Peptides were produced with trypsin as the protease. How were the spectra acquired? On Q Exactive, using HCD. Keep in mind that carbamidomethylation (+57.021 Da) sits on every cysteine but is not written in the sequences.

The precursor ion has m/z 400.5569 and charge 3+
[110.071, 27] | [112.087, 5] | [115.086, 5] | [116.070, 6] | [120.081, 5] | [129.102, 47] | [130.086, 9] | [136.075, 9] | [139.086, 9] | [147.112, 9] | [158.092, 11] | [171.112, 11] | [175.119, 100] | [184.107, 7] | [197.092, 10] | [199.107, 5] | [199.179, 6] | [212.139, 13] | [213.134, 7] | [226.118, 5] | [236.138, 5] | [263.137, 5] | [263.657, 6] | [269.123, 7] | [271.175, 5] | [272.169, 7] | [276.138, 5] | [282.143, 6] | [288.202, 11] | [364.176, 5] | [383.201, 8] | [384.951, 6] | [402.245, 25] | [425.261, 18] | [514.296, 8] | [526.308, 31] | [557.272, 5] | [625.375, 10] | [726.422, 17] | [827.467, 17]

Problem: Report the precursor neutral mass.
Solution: 1198.649 Da, i.e. (m/z − 1.00728) × 3.

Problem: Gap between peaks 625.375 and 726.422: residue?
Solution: The spacing comes out at 101.047. That corresponds to threonine (T), residue mass 101.048.

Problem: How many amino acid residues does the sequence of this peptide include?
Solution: Residue count: 10.

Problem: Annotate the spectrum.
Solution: y1 +R (175.12), y2 +L (288.20), y3 +H (425.26), y3^2 (213.13), y4 +T (526.31), y4^2 (263.66), y5 +V (625.38), y6 +T (726.42), y7 +T (827.47), b2 +M(+15.99)K (276.14), y1-NH3 (158.09), y2-NH3 (271.18), b2-CH4SO (212.14), b5-H2O (557.27), int PT-CO (171.11), int PT (199.11), Imm-H (110.07), Imm-R-NH3 (112.09)

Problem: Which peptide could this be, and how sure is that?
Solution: M(+15.99)KPTTVTHLR (99%)

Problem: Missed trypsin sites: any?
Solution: Missed cleavages: none.

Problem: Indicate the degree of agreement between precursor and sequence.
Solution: Error -0.3 ppm vs. calculated m/z 400.5570.

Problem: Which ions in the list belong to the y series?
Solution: y1, y2, y3, y4, y5, y6 and y7.

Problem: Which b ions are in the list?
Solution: b2.